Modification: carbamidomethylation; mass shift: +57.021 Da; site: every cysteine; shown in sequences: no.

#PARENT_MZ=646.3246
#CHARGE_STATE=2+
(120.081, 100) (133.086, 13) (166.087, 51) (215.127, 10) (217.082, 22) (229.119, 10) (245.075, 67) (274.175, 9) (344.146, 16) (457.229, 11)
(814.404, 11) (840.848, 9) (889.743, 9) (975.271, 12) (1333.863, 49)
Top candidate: DEVIDLEAAGIF
Probability correct: 90%
Chemical formula: C58H90N12O21
Intensity explained: 69%
Bond coverage: 4 of 11
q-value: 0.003
Source protein: 5-methyltetrahydropteroyltriglutamate--homocysteine S-methyltransferase (BJF96_g7492, A0A2J8FR33)
Observed mass: 1290.635 Da
Peptide ends: one end was not made by the enzyme
Fragment ions: 120.081: immonium F; 245.075: b2; 166.087: y1; 217.082: a2; 344.146: b3; 457.229: b4; 229.119: int EV

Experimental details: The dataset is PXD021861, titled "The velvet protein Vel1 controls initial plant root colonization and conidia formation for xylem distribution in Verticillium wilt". The sample originates from Verticillium dahliae JR2. The sample: strain: JR2; material: mycelium; medium: potato dextrose medium; time: 72 h growth; extract: GFP-Trap affinity pull-down. Peptides were generated by digestion with trypsin. MS instrument: Q Exactive HF. Note that fragments of known charge are reported as if singly charged.